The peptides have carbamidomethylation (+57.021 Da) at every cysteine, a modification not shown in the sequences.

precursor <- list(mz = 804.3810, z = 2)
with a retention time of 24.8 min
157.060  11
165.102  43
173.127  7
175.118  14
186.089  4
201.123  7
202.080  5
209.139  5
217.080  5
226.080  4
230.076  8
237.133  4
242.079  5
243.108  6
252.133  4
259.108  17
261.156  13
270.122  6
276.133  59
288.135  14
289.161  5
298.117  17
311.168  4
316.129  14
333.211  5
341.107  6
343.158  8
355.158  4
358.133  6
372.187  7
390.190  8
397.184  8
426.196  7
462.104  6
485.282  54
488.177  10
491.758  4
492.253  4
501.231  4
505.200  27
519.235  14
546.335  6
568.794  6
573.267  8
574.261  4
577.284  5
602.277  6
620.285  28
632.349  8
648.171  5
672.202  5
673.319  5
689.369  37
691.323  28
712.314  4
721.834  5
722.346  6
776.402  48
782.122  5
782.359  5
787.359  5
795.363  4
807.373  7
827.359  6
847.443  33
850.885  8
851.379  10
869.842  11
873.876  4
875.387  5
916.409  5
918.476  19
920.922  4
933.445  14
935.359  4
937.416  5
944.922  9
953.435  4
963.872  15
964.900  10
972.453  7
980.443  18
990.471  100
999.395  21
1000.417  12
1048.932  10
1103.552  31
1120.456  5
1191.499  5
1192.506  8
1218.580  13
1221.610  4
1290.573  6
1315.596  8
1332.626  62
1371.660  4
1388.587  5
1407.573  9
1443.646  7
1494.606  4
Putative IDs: {"FQNDIGELATEENK": "99%"}
Chemical formula: C68H106N18O27; Theoretical neutral mass: 1606.7475 Da; Mass error: -0.0 ppm; Share of listed intensity explained: 40%; Bonds covered: 9 of 13; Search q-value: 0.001; Observed mass: 1606.747 Da; Order not shown by the fragments: F1-Q2, N3-D4, E7-L8, N13-K14
What each peak is:
m/z 259.108: b2-NH3
m/z 261.156: y2
m/z 276.133: b2
m/z 343.158: int NDI
m/z 358.133: int QND
m/z 372.187: y3-H2O
m/z 390.190: y3
m/z 488.177: b4-NH3
m/z 501.231: y4-H2O
m/z 505.200: b4
m/z 519.235: y4
m/z 602.277: y5-H2O
m/z 620.285: y5
m/z 673.319: y6-H2O
m/z 691.323: y6
m/z 721.834: y13-H2O++
m/z 795.363: precursor-H2O++
m/z 916.409: y8-NH3
m/z 933.445: y8
m/z 972.453: y9-H2O
m/z 990.471: y9
m/z 1103.552: y10
m/z 1315.596: y12-NH3
m/z 1332.626: y12
m/z 1443.646: b13-H2O

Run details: The origin of the sample is Nicotiana benthamiana. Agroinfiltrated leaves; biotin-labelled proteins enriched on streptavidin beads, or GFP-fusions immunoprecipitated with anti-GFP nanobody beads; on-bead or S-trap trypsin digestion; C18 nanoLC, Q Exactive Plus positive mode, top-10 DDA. Proteins were cut into peptides with trypsin. Fragmented using HCD.